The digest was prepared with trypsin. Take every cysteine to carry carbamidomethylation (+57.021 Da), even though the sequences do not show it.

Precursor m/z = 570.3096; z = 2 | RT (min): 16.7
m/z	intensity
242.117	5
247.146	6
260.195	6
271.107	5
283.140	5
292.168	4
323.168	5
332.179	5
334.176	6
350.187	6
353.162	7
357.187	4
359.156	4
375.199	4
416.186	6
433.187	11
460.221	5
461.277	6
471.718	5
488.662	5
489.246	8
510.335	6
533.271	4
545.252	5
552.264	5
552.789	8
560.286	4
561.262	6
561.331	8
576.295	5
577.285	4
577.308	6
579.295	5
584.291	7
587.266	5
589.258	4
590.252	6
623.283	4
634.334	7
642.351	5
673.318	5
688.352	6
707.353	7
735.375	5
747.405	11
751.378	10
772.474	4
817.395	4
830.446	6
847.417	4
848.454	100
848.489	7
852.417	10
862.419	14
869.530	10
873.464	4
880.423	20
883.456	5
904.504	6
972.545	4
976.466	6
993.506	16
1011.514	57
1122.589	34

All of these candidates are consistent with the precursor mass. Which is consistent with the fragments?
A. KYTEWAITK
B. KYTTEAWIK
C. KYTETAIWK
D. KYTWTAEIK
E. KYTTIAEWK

The answer is KYTWTAEIK, option D.

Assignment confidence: 0.99
Peak labels: y7 = 848.454, y8 = 1011.514, b7 = 880.423, b8 = 993.506, b7-H2O = 862.419, y6 = 747.405, b6 = 751.378, y5 = 561.331, y2 = 260.195, y7-H2O = 830.446, b4 = 579.295, internal TWTA = 460.221, b2 = 292.168, b3-H2O = 375.199